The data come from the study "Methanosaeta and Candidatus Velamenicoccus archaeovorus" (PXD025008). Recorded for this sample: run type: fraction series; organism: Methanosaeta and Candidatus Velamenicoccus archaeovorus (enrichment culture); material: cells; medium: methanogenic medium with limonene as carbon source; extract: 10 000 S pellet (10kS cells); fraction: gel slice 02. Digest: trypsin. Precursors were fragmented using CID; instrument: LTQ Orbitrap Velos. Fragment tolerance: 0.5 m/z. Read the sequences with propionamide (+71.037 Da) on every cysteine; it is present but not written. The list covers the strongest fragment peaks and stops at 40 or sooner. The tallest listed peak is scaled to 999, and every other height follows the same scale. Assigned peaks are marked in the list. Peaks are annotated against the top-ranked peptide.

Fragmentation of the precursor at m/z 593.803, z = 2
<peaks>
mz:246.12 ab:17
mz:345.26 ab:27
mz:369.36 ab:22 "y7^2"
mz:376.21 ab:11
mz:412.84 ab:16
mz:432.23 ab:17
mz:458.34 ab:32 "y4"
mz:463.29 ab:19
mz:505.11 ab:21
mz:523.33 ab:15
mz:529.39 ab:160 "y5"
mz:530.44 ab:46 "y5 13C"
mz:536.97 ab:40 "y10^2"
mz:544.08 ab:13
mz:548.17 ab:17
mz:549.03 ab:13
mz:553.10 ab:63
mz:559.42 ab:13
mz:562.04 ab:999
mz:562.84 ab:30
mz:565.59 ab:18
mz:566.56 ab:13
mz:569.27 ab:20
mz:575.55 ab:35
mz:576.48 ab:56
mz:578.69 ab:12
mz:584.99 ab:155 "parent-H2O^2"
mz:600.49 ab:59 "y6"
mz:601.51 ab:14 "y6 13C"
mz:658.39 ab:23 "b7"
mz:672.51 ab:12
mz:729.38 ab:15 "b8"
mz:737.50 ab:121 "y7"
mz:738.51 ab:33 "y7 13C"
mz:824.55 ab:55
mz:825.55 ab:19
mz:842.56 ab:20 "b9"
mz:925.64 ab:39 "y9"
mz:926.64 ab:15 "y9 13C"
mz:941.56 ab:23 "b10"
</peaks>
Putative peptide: GGM(ox)TSHAALVAR, probability 0.99
Modifications: oxidation on M3; Calculated monoisotopic mass: 1185.5924 Da; Precursor neutral mass: 1185.591 Da; Order not fixed by the main ion series: T4-S5, A11-R12